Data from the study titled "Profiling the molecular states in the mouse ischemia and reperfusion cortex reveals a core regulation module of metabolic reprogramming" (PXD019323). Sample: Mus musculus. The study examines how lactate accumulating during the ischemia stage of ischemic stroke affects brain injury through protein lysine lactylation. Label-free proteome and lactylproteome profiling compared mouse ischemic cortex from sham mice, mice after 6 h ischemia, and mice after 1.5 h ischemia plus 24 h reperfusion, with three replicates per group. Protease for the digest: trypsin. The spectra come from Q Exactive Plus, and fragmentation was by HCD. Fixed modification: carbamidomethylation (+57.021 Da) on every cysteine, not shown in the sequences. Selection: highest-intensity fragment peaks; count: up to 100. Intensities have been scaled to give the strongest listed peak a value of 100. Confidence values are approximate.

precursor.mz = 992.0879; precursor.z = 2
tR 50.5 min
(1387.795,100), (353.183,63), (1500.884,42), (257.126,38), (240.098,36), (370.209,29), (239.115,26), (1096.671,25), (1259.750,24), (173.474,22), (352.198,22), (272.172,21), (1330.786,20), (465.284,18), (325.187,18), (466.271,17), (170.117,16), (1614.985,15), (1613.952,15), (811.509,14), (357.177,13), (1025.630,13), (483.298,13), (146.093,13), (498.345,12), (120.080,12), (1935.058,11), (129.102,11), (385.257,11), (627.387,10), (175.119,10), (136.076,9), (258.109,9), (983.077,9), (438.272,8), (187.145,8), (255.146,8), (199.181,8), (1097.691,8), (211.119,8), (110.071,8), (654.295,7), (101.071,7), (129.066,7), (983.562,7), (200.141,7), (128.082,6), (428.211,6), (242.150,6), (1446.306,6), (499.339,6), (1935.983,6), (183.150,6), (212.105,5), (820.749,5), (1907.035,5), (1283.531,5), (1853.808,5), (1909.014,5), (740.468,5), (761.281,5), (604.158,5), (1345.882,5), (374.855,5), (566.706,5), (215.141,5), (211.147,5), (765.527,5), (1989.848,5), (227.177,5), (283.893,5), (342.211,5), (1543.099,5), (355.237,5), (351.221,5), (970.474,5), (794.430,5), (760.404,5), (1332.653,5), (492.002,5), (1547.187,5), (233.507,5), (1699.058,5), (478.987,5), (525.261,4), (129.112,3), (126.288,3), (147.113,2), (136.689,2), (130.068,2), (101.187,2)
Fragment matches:
mz,ion
175.119,y1 +R
272.172,y2 +P
385.257,y3 +I
498.345,y4 +I
627.387,y5 +E
740.468,y6 +L
811.509,y7 +A
1025.630,y8 +K(+86.04)
1096.671,y9 +A
1259.750,y10 +Y
1330.786,y11 +A
1387.795,y12 +G
1500.884,y13 +I
1613.952,y14 +L
257.126,b2 +QQ
370.209,b3 +L
483.298,b4 +L
255.146,y2-NH3
239.115,b2-H2O
240.098,b2-NH3
352.198,b3-H2O
353.183,b3-NH3
465.284,b4-H2O
466.271,b4-NH3
101.071,a1
342.211,a3
983.077,precursor-H2O++
983.562,precursor-NH3++
129.066,internal GA
199.181,internal LL-CO
227.177,internal LL
242.150,internal QL
355.237,internal QLL
129.112,imm. R
136.076,imm. Y
Assignment: QQLLIGAYAK(+86.04)ALEIIPR [fairly high, 90%]
Mods: hydroxyisobutyrylation on K10 | Formula: C92H155N23O25 | Calculated monoisotopic mass: 1982.1564 Da | Precursor error: +2.4 ppm | Matched intensity: 64% | Cleavages seen: 15 of 16 | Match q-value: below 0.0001 | From protein: T-complex protein 1 subunit eta (Cct7, P80313) | Protein positions: 431-447 | Taxon: Mus musculus | Neutral mass: 1982.161 Da